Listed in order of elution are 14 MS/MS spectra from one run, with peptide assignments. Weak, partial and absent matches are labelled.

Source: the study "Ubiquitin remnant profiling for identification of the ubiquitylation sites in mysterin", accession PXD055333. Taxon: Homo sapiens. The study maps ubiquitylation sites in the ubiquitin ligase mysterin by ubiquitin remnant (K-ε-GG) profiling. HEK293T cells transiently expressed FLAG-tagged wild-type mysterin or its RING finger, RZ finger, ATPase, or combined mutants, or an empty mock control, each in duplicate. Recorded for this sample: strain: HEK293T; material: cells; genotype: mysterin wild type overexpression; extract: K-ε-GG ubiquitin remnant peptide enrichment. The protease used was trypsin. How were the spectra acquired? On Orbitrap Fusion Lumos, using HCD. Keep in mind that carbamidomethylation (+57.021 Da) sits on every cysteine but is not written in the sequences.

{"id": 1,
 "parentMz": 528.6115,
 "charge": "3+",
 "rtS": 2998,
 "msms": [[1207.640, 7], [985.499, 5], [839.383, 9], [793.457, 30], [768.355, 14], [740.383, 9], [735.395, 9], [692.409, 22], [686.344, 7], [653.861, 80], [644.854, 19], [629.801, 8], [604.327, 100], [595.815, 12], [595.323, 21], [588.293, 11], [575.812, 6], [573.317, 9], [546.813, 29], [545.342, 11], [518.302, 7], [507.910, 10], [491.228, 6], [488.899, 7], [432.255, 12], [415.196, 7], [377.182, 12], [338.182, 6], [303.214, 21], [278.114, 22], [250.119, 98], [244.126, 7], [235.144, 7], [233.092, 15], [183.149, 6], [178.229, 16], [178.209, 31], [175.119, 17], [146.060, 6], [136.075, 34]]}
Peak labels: [(175.119, "y1 +R"), (303.214, "y2 +K"), (432.255, "y3 +E"), (545.342, "y4 +L"), (692.409, "y5 +F"), (793.457, "y6 +T"), (518.302, "y7(2+) +K[GG]"), (546.813, "y8(2+) +G"), (1207.640, "y9 +N[Deamidated]"), (604.327, "y9(2+)"), (653.861, "y10(2+) +V"), (735.395, "y11(2+) +Y"), (278.114, "b2 +NY"), (377.182, "b3 +V"), (595.323, "y9-H2O(2+)"), (595.815, "y9-NH3(2+)"), (644.854, "y10-H2O(2+)"), (250.119, "a2"), (415.196, "internal N[Deamidated]GK[GG]"), (136.075, "immonium Y")]
Best candidate: NYVN[Deamidated]GK[GG]TFLEKR (prob. 90%)
Modified residues: deamidation on N4 and a diglycine remnant of ubiquitin on K6
Calculated monoisotopic mass: 1582.8104 Da

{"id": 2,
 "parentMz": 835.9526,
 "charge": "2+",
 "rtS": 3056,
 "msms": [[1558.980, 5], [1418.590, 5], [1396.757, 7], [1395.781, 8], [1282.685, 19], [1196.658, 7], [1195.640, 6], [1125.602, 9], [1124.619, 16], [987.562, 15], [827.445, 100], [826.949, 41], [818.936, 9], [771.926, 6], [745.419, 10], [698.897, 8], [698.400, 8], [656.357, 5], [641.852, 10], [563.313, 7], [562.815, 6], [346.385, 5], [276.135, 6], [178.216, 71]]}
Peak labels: [(745.419, "y6"), (987.562, "y7 +K[GG]"), (1124.619, "y8 +H"), (562.815, "y8(2+)"), (1195.640, "y9 +A"), (1282.685, "y10 +S"), (641.852, "y10(2+)"), (1395.781, "y11 +L"), (698.400, "y11(2+)"), (771.926, "y12(2+) +F"), (276.135, "b2 +QF"), (826.949, "prec-H2O(2+)"), (827.445, "prec-NH3(2+)"), (563.313, "y8(2+) 13C"), (698.897, "y11(2+) 13C")]
Best candidate: QFLSAHK[GG]SEQLLR (prob. 99%)
Modified residues: a diglycine remnant of ubiquitin on K7
Calculated monoisotopic mass: 1669.8900 Da

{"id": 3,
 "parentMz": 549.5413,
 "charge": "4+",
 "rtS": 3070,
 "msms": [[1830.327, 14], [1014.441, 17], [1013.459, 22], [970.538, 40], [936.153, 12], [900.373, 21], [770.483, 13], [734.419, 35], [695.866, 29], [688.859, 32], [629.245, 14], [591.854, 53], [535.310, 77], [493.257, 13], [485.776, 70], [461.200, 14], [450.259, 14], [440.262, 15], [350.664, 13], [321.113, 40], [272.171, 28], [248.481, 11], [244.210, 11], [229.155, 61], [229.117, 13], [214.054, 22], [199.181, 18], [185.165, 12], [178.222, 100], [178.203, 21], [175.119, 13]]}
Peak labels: [(175.119, "y1 +R"), (272.171, "y2 +P"), (450.259, "y6(2+)"), (970.538, "y7 +A"), (485.776, "y7(2+)"), (535.310, "y8(2+) +V"), (591.854, "y9(2+) +L"), (734.419, "y12(2+) +N[Deamidated]GL"), (629.245, "b5"), (900.373, "b8 +VN[Deamidated]G"), (1013.459, "b9 +L")]
Best candidate: YPHCAVN[Deamidated]GLLVAEK[GG]QKPR (prob. 90%)
Modified residues: deamidation on N7 and a diglycine remnant of ubiquitin on K14
Calculated monoisotopic mass: 2194.1317 Da

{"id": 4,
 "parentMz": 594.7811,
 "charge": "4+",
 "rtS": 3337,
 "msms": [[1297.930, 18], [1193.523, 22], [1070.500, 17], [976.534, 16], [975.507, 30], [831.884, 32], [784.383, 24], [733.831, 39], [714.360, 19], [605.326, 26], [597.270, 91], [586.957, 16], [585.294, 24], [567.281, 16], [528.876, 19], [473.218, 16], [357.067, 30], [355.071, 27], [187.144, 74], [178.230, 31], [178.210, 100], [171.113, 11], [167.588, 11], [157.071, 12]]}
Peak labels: [(585.294, "y4"), (1193.523, "y9"), (597.270, "y9(2+)"), (733.831, "y11(2+) +CL"), (831.884, "y13(2+) +PV"), (171.113, "b2 +LG"), (1070.500, "b9"), (567.281, "y4-H2O")]
Best candidate: LGDAK[GG]DPVCLPCDHVHCLR (prob. 90%)
Modified residues: a diglycine remnant of ubiquitin on K5
Calculated monoisotopic mass: 2375.0933 Da

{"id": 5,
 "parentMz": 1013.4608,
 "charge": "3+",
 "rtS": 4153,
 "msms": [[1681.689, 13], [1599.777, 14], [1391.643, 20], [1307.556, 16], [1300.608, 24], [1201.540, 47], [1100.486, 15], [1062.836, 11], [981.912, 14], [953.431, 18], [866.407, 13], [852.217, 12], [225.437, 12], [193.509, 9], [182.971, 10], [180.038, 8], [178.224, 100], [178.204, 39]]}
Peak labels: [(866.407, "y8"), (953.431, "y9 +S"), (1100.486, "y10 +F"), (1201.540, "y11 +T"), (1300.608, "y12 +V"), (1599.777, "y14 +GK[GG]"), (1307.556, "b11")]
Best candidate: AKEEQQDDTVYMGK[GG]VTFSCAAGFGQR picked at isotope +1 (prob. 70%) or AKEEQQ[Deamidated]DDTVYMGK[GG]VTFSCAAGFGQR (prob. 5%) or AKEEQ[Deamidated]QDDTVYMGK[GG]VTFSCAAGFGQR (prob. 5%)
Deamidation and a 13C precursor both add about 1 Da.

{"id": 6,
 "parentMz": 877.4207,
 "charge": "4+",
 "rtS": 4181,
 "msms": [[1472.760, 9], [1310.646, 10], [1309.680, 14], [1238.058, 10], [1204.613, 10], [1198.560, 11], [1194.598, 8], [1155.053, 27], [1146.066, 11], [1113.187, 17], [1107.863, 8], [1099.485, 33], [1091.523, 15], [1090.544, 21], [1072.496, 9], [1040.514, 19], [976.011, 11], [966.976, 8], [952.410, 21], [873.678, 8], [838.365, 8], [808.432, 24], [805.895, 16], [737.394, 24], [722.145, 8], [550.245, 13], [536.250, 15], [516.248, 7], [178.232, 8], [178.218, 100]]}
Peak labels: [(737.394, "y6"), (808.432, "y7 +A"), (1090.544, "y18(2+)"), (1155.053, "y19(2+) +E"), (1204.613, "y20(2+) +V"), (838.365, "b9"), (952.410, "b10 +N"), (1099.485, "b11 +F"), (550.245, "b11(2+)"), (1198.560, "b12 +V"), (966.976, "y16-NH3(2+)"), (1146.066, "y19-H2O(2+)")]
Best candidate: GIDSEGHAANFVETEQIVHYN[Deamidated]GSK[GG]ASFVQTR (prob. 55%)

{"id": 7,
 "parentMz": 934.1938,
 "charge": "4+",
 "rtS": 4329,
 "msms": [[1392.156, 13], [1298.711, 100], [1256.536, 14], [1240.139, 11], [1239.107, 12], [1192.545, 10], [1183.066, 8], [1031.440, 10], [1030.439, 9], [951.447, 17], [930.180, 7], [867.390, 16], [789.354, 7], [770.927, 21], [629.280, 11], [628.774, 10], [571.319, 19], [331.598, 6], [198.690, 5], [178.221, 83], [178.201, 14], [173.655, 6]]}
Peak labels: [(867.390, "y7"), (1030.439, "y8 +Y"), (1256.536, "y10 +PE"), (628.774, "y10(2+)"), (951.447, "b9"), (1239.107, "b21(2+)"), (1192.545, "y10-CH4SO"), (629.280, "y10(2+) 13C"), (1031.440, "y8 13C")]
Best candidate: KVDATDASYPSVNTCVHYLK[GG]LPEYSSEEIM[Oxidation]R picked at isotope +1 (prob. 50%) or K[GG]VDATDASYPSVNTCVHYLKLPEYSSEEIM[Oxidation]R picked at isotope +1 (prob. 10%)
Same sequence; the site is what is uncertain.

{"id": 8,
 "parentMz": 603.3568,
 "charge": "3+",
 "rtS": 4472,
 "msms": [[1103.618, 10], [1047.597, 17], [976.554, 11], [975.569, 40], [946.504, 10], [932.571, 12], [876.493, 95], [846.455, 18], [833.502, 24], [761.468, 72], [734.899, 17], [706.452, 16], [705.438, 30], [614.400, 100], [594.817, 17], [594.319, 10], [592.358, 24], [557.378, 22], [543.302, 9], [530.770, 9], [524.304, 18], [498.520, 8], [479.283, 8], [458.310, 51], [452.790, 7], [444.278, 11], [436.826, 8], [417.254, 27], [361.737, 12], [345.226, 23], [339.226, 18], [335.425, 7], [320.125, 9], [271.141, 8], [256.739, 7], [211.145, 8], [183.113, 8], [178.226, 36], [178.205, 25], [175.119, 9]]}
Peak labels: [(175.119, "y1 +R"), (345.226, "y3 +AV"), (458.310, "y4 +L"), (557.378, "y5 +V"), (614.400, "y6 +G"), (761.468, "y7 +F"), (876.493, "y8 +D"), (975.569, "y9 +V"), (1103.618, "y10 +Q"), (592.358, "b4"), (705.438, "b5 +I"), (833.502, "b6 +Q"), (417.254, "b6(2+)"), (932.571, "b7 +V"), (1047.597, "b8 +D"), (524.304, "b8(2+)"), (479.283, "y9-H2O(2+)"), (320.125, "internal DFG")]
Best candidate: VK[GG]HLIQVDFGVLAVR (prob. 99%)
Modified residues: a diglycine remnant of ubiquitin on K2
Calculated monoisotopic mass: 1807.0468 Da

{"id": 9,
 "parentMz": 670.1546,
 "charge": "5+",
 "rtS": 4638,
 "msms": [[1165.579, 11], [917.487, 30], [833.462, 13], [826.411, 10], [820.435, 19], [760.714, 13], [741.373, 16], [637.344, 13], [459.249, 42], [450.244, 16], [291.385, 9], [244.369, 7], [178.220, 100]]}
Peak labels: [(820.435, "y7"), (917.487, "y8 +P"), (459.249, "y8(2+)"), (833.462, "b13(2+)"), (450.244, "y8-H2O(2+)")]
Best candidate: K[GG]LAPNEFPHKLYIQNYTSAVPGTCLTIR picked at isotope +1 (prob. 30%) or KLAPNEFPHK[GG]LYIQNYTSAVPGTCLTIR picked at isotope +1 (prob. 25%)
Same sequence; the site is what is uncertain.

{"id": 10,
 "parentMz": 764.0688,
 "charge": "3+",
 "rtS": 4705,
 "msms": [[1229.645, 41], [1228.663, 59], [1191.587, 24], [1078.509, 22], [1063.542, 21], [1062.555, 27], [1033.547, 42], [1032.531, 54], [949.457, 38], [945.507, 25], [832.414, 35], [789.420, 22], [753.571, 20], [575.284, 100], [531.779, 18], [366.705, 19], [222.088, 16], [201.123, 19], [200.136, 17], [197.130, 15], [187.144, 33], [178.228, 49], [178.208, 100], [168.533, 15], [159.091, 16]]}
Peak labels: [(575.284, "y5"), (832.414, "y7 +EK"), (945.507, "y8 +L"), (1032.531, "y9 +S"), (1228.663, "y11 +PV"), (789.420, "b6"), (949.457, "b7 +C"), (1062.555, "b8 +L"), (531.779, "b8(2+)"), (197.130, "internal PV"), (201.123, "internal SL")]
Best candidate: LK[GG]TGQFCLPVSLEKPPQAY (prob. 90%)
Modified residues: a diglycine remnant of ubiquitin on K2
Calculated monoisotopic mass: 2289.1827 Da

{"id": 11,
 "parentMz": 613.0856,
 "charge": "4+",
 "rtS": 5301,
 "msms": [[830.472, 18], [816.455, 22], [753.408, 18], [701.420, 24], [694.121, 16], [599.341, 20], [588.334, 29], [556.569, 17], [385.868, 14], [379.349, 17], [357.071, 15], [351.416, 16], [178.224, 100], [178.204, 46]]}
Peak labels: [(588.334, "y5"), (701.420, "y6 +L"), (816.455, "y7 +D"), (830.472, "y13-H2O(2+)")]
Best candidate: DPK[GG]GFLQQHILK[GG]DLEQLAK (prob. 35%)

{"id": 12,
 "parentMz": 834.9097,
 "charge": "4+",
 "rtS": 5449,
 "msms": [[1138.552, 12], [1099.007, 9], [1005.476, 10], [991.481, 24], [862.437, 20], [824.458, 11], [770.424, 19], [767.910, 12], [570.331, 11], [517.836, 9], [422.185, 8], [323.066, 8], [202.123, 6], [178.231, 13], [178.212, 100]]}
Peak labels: [(570.331, "y4"), (862.437, "y6 +YE"), (991.481, "y7 +E"), (1138.552, "y8 +F"), (770.424, "b6"), (767.910, "b11(2+)"), (824.458, "b12(2+) +I")]
Best candidate: HLDKYIPYK[GG]YVIYN[Deamidated]GESFEYEFIYK (prob. 90%)
Modified residues: a diglycine remnant of ubiquitin on K9 and deamidation on N14
Calculated monoisotopic mass: 3335.6067 Da

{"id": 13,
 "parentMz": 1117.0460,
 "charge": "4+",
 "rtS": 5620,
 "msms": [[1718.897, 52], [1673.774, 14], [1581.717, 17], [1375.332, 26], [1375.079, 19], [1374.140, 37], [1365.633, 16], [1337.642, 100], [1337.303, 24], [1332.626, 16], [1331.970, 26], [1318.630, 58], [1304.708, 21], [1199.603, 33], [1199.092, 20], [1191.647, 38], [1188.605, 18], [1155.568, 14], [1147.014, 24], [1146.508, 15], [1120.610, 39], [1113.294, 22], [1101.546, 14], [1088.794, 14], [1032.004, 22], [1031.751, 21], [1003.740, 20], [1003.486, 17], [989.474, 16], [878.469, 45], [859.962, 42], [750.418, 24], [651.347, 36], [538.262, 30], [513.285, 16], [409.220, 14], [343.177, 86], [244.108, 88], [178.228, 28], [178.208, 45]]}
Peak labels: nothing assigned
Best candidate: none found

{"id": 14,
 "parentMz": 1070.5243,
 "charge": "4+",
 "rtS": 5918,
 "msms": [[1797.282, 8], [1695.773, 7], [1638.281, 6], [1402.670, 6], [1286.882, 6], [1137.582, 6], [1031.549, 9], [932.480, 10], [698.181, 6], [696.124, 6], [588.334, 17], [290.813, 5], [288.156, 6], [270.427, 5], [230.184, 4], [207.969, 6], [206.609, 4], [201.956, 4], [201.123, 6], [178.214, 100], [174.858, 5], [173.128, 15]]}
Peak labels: [(588.334, "y6"), (932.480, "y9 +CAL"), (1031.549, "y10 +V"), (1638.281, "y29(2+)"), (201.123, "b2 +TV"), (288.156, "b3 +S"), (173.128, "a2")]
Best candidate: TVSLCDITITQMLEEDSNQGHLIGDFSK[GG]VCALPTVSGK picked at isotope +1 (prob. 60%)